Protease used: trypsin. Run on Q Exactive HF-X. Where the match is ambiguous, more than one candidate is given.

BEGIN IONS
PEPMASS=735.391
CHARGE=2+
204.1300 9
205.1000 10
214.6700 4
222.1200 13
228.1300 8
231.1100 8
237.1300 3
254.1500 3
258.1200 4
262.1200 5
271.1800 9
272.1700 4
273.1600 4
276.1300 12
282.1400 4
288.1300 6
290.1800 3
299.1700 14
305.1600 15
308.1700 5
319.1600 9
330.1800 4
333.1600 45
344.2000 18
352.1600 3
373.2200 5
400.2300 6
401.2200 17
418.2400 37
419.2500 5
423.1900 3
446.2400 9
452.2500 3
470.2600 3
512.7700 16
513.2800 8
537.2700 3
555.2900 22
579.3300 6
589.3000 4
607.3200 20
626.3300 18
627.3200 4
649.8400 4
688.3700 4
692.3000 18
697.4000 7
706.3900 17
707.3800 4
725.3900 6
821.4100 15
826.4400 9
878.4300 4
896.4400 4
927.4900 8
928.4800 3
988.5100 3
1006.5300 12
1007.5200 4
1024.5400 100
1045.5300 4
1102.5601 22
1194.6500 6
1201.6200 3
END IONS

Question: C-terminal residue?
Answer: The residue is lysine (K).

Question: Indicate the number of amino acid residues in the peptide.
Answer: 15 residues.

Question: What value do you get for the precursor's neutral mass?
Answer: (m/z − 1.00728) × 2 = 1468.767 Da.

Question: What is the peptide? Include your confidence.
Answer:
1) GAFGLPTTVAHVDGK [99%]

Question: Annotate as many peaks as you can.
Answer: b3-18 at 258.1200, b3 at 276.1300, a4 at 305.1600, int. VAH at 308.1700, y3 at 319.1600, b4 at 333.1600, int. HVD at 352.1600, b5 at 446.2400, int. PTTVA at 470.2600, y10^2 at 512.7700, y5-18 at 537.2700, y5 at 555.2900, int. PTTVAH at 607.3200, y6 at 626.3300, y7-18 at 707.3800, y7 at 725.3900, y8 at 826.4400, y9 at 927.4900, y10-18 at 1006.5300, y10-17 at 1007.5200, y10 at 1024.5400, y12 at 1194.6500